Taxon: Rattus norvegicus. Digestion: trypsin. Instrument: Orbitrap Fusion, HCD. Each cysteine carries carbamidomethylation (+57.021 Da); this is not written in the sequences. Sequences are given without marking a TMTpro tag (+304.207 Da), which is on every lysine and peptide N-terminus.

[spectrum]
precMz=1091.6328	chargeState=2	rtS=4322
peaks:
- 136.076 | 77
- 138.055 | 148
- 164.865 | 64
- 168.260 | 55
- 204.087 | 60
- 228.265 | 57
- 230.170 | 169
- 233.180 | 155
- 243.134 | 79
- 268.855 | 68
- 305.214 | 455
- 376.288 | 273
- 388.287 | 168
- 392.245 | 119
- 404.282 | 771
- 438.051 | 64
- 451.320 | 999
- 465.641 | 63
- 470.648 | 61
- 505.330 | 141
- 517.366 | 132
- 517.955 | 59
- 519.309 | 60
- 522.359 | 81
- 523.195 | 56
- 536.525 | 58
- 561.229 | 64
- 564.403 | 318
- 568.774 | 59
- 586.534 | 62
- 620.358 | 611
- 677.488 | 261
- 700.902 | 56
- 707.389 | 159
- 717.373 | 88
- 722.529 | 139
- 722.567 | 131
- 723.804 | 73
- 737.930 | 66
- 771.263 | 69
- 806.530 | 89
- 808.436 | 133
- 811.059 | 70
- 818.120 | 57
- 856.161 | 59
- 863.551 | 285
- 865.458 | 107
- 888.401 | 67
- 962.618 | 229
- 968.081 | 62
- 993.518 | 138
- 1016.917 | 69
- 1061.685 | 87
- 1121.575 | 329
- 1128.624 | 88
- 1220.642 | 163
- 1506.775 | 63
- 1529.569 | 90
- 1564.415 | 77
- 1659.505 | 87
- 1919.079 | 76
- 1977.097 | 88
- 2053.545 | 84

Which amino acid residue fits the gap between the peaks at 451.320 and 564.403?
The residue mass of leucine or isoleucine (L/I) is 113.084, which matches the gap of 113.083.

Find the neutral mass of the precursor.
Taking the proton mass 1.00728 off the m/z and then multiplying by 2 gives 2181.251 Da.

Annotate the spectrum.
y1 (451.320), y2 (564.403), y3 (677.488), y4 (806.530), y5 (863.551), y6 (962.618), y7 (1061.685), b1 (404.282), b2 (505.330), b3 (620.358), b4 (707.389), b5 (808.436), b6 (865.458), b7 (993.518), b8 (1121.575), b9 (1220.642), a1 (376.288), int. EL (243.134), tag ion (305.214)

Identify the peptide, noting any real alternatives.
VTDSTGQQVVGELLK (0.99)

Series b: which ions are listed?
b1, b2, b3, b4, b5, b6, b7, b8 and b9.